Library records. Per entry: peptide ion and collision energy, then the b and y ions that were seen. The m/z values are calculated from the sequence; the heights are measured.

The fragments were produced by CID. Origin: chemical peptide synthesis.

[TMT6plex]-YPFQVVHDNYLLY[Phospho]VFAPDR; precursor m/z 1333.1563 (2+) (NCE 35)
387.199 30 y3
393.234 60 b1
458.236 100 y4
587.289 100 y9++
605.304 90 y5
637.355 70 b3
704.373 170 y6
746.875 130 b10++
765.413 260 b4
783.355 30 y12++
803.417 20 b11++
851.885 50 y13++
859.959 60 b12++
864.482 410 b5
901.419 20 y14++
947.402 190 y7
950.953 30 y15++
963.550 579 b6
981.474 170 b13++
1014.983 60 y16++
1031.008 110 b14++
1060.486 220 y8
1088.517 220 y17++
1100.609 180 b7
1104.542 40 b15++
1137.043 609 y18++
1140.061 70 b16++
1173.570 240 y9
1188.587 230 b17++
1215.636 999 b8
1246.100 140 b18++
1336.634 60 y10
1450.677 659 y11
1492.742 270 b10
1565.704 120 y12
1605.826 140 b11
1702.762 140 y13
1718.910 120 b12
1801.831 180 y14
1900.899 90 y15
1961.940 60 b13

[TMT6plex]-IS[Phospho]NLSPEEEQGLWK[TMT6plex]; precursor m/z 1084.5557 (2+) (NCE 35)
343.254 50 b1
376.276 170 y1
510.253 30 b2
562.355 210 y2
624.296 40 b3
672.854 10 y9++
675.439 50 y3
732.461 150 y4
737.380 160 b4
824.412 70 b5
860.519 160 y5
913.432 10 y13++
921.464 30 b6
989.562 210 y6
1050.507 70 b7
1118.604 180 y7
1179.550 70 b8
1247.647 50 y8
1308.592 70 b9
1344.700 999 y9
1431.732 390 y10
1436.651 50 b10
1493.672 10 b11
1544.816 90 y11
1606.756 60 b12
1658.859 150 y12
1792.836 60 b13
1825.857 20 y13

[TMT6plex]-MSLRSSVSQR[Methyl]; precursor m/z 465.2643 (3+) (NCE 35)
159.100 40 y2++
189.135 370 y1
252.150 20 y4++
295.666 70 y5++
317.193 90 y2
339.182 50 y6++
359.218 999 b4++
361.211 130 b1
402.734 110 b5++
404.225 759 y3
417.233 130 y7++
446.250 410 b6++
448.243 699 b2
473.775 70 y8++
495.784 260 b7++
503.294 460 y4
517.291 280 y9++
539.300 440 b8++
561.327 340 b3
590.326 470 y5
603.329 889 b9++
677.358 609 y6
717.428 20 b4
804.460 10 b5
833.459 20 y7
891.492 20 b6
1077.592 20 b8
1205.651 10 b9

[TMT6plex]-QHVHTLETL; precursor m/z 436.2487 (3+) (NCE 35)
132.102 80 y1
233.150 160 y2
248.147 20 b2++
297.682 20 b3++
362.192 10 y3
366.211 30 b4++
416.735 20 b5++
473.277 110 b6++
495.288 30 b2
537.798 569 b7++
588.322 999 b8++
594.356 10 b3

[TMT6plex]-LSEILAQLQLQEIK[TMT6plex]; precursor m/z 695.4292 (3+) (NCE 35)
245.184 12 y2++
309.705 37 y3++
343.254 25 b1
373.734 25 y4++
376.276 999 y1
430.286 25 b2
489.360 487 y2
494.305 12 y6++
550.847 125 y7++
559.329 50 b3
614.877 50 y8++
618.402 375 y3
650.395 225 y9++
672.413 350 b4
746.461 300 y4
763.479 37 y11++
785.497 125 b5
828.001 12 y12++
856.534 225 b6
859.545 125 y5
871.517 37 y13++
984.593 187 b7
987.604 75 y6
1097.677 100 b8
1100.688 25 y7
1225.735 75 b9
1338.819 62 b10

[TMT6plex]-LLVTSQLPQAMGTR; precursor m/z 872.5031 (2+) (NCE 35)
333.188 40 y3
343.254 440 b1
456.338 649 b2
464.229 80 y4
535.266 80 y5
555.407 519 b3
644.838 50 y12++
656.454 290 b4
663.324 40 y6
701.380 30 y13++
743.486 200 b5
760.377 999 y7
984.629 829 b7
1001.520 200 y9
1081.682 20 b8
1088.552 400 y10
1189.599 919 y11
1209.740 70 b9
1280.778 60 b10
1288.668 549 y12
1401.752 400 y13
1411.818 70 b11
1569.887 40 b13

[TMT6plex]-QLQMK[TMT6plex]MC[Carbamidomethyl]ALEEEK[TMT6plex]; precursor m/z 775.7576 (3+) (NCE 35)
358.229 261 b1
376.276 999 y1
471.313 130 b2
474.266 22 y6++
505.318 304 y2
544.339 348 b5++
599.371 195 b3
609.859 239 b6++
619.802 43 y8++
634.361 413 y3
689.874 434 b7++
725.393 782 b8++
730.412 109 b4
763.404 304 y4
781.935 261 b9++
798.430 87 y9++
846.456 673 b10++
863.951 195 y10++
876.488 543 y5
910.977 282 b11++
927.980 195 y11++
947.525 239 y6
975.499 261 b12++
984.522 500 y12++
1087.670 43 b5
1107.555 195 y7
1218.710 43 b6
1238.596 152 y8

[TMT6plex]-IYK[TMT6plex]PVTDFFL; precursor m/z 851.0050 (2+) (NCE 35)
343.254 40 b1
506.318 30 b2
530.352 60 b5++
580.876 40 b6++
638.389 999 b7++
711.924 380 b8++
785.458 400 b9++
838.435 30 y7
863.576 80 b3
1059.697 30 b5
1195.692 30 y8
1275.771 20 b7
1358.756 70 y9
1422.840 10 b8

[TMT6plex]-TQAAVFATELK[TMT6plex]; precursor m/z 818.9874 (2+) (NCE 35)
331.218 146 b1
376.276 312 y1
459.276 312 b2
489.360 500 y2
530.314 479 b3
601.351 874 b4
618.402 208 y3
700.419 833 b5
719.450 395 y4
790.487 500 y5
847.488 416 b6
918.525 354 b7
937.556 999 y6
1019.572 166 b8
1036.624 458 y7
1107.661 395 y8
1148.615 291 b9
1178.698 270 y9
1261.699 416 b10
1306.757 208 y10

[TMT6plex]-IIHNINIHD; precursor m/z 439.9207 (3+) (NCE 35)
134.045 12 y1
271.104 247 y2
297.202 740 b3++
306.161 25 y5++
343.254 123 b1
354.224 999 b4++
363.182 49 y6++
384.188 99 y3
410.766 493 b5++
431.712 210 y7++
456.338 814 b2
467.787 888 b6++
498.231 432 y4
524.329 888 b7++
592.859 160 b8++
593.397 395 b3
611.315 395 y5
707.440 37 b4
725.358 468 y6
820.524 12 b5

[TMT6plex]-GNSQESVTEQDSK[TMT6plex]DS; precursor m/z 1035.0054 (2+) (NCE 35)
401.235 12 b2
488.267 166 b3
519.251 36 y7++
569.775 24 y8++
578.335 476 y3
616.325 36 b4
619.309 36 y9++
662.825 48 y10++
665.367 523 y4
727.346 59 y11++
745.368 143 b5
780.394 71 y5
832.400 345 b6
834.892 71 y13++
891.913 71 y14++
908.452 214 y6
924.971 131 b13++
931.468 963 b7
982.484 999 b14++
1138.542 500 y8
1161.558 119 b9
1237.611 262 y9
1289.617 36 b10
1324.643 83 y10
1404.644 214 b11
1491.676 380 b12
1581.744 83 y12
1668.776 24 y13

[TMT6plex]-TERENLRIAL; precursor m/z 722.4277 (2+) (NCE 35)
331.218 20 b1
430.227 40 b5++
460.260 90 b2
472.324 100 y4
492.801 90 y8++
557.322 70 y9++
564.820 210 b7++
585.408 330 y5
616.362 30 b3
621.362 360 b8++
656.880 999 b9++
699.451 190 y6
745.404 40 b4
828.494 40 y7
859.447 40 b5
972.531 20 b6
984.595 70 y8

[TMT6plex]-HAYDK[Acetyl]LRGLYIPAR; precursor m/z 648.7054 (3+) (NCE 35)
246.156 20 y2
301.168 30 b3++
310.182 20 y5++
343.209 150 y3
358.682 20 b4++
366.724 30 y6++
367.229 170 b1
395.235 30 y7++
438.266 100 b2
443.735 160 b5++
456.293 90 y4
473.285 90 y8++
500.277 50 b6++
529.827 100 y9++
578.327 240 b7++
601.330 170 b3
606.838 220 b8++
614.880 999 y10++
619.356 899 y5
663.380 190 b9++
672.393 130 y11++
716.357 859 b4
732.440 90 y6
744.912 769 b10++
753.925 240 y12++
789.462 969 y7
801.454 839 b11++
849.980 190 b12++
885.499 909 b13++
886.462 529 b5
999.546 40 b6
1228.752 10 y10